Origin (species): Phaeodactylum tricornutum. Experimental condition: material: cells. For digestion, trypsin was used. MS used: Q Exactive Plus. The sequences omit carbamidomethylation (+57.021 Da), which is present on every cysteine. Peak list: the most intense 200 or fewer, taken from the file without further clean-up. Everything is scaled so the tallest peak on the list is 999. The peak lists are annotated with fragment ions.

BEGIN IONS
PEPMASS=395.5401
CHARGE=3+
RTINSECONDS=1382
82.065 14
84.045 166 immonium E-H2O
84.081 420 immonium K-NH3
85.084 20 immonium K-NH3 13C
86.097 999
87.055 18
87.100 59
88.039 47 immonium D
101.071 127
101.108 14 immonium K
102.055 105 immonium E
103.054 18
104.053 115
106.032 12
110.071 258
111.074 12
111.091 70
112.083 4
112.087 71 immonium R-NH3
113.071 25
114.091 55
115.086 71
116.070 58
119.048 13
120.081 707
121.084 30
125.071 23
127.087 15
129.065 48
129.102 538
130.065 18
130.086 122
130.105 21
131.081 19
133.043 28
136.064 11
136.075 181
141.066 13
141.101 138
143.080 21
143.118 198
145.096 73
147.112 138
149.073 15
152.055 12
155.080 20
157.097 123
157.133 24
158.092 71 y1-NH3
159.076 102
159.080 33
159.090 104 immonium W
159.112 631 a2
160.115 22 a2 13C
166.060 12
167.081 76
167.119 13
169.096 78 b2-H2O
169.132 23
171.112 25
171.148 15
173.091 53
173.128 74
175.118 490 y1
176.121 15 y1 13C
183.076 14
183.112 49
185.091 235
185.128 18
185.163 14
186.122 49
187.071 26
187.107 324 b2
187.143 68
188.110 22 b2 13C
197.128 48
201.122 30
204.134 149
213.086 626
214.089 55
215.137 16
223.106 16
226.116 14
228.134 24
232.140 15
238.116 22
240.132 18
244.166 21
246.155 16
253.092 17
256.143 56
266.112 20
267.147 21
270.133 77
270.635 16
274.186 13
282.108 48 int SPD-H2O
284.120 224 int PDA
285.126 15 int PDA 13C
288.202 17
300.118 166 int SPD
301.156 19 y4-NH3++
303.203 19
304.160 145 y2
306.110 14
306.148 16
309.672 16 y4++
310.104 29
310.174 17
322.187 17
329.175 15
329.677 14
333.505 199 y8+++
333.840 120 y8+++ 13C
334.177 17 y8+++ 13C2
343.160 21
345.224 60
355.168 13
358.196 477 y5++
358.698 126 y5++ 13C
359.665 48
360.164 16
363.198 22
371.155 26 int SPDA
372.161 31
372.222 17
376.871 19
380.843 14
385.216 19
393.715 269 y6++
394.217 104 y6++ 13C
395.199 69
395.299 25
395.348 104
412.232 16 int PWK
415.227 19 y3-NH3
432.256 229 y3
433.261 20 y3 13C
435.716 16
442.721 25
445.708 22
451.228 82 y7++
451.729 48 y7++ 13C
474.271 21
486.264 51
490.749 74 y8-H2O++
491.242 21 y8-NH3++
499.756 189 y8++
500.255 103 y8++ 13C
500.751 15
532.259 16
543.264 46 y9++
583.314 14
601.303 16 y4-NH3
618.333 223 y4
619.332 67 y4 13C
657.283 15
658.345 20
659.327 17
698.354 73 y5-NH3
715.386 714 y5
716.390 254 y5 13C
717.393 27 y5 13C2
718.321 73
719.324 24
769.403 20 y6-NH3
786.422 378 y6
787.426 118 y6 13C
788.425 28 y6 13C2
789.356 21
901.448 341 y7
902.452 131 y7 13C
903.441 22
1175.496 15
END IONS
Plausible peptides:
* VSPDAPWKER | 0.99
Modifications: none
Elemental formula: C53H81N15O16
Calculated monoisotopic mass: 1183.5986 Da
Intensity explained: 50%
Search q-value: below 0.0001
Precursor neutral mass: 1183.598 Da
Order taken from the database: none